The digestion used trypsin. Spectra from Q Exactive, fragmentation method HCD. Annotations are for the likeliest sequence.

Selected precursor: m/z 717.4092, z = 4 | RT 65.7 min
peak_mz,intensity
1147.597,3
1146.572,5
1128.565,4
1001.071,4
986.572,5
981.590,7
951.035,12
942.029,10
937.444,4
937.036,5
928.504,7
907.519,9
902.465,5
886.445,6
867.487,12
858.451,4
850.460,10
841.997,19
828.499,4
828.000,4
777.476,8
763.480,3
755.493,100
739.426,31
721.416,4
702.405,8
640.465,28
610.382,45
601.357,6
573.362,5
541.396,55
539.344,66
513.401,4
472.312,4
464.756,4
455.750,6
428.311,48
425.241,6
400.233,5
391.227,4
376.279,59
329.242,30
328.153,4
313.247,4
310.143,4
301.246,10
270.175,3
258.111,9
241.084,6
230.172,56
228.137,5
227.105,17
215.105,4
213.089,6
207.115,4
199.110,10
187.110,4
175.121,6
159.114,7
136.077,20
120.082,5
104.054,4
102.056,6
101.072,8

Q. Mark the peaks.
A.
376.28 → y1 +K[TMT6plex]
539.34 → y2 +Y
270.18 → y2^2+
610.38 → y3 +A
739.43 → y4 +E
867.49 → y5 +Q
329.24 → b1 +[TMT6plex]-V
428.31 → b2 +V
541.40 → b3 +I
640.47 → b4 +V
755.49 → b5 +D
981.59 → b7 +PE
777.48 → b10^2+ +TNK[TMT6plex]
842.00 → b11^2+ +E
907.52 → b12^2+ +M
951.04 → b13^2+ +S
721.42 → y4-H2O
850.46 → y5-NH3
425.24 → y5-H2O^2+
942.03 → b13-H2O^2+
301.25 → a1
513.40 → a3
159.11 → internal SV-CO
187.11 → internal SV
199.11 → internal PE-CO
213.09 → internal DP
215.11 → internal VD
227.11 → internal PE
228.14 → internal VQ
258.11 → internal QE
310.14 → internal PET-H2O
328.15 → internal PET
472.31 → internal NK[TMT6plex]
573.36 → internal TNK[TMT6plex]
601.36 → internal NK[TMT6plex]E
702.41 → internal ETNK[TMT6plex]
928.50 → internal PETNK[TMT6plex]E
101.07 → imm Q
102.06 → imm E
104.05 → imm M
136.08 → imm Y
230.17 → cleaved tag

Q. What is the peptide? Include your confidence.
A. [TMT6plex]-VVIVDPETNK[TMT6plex]EMSVQEAYK[TMT6plex] [confident, 99%]

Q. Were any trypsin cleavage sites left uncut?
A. The number of missed sites is 1: after K10.

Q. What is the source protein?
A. Desmoplakin (Dsp, E9Q557, Mus musculus), residues 2478 to 2496.

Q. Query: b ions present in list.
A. b1, b2, b3, b4, b5, b7, b10, b11, b12 and b13.

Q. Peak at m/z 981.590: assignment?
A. The ion b7 accounts for m/z 981.590: the first 7 residues (VVIVDPE), charge 1+.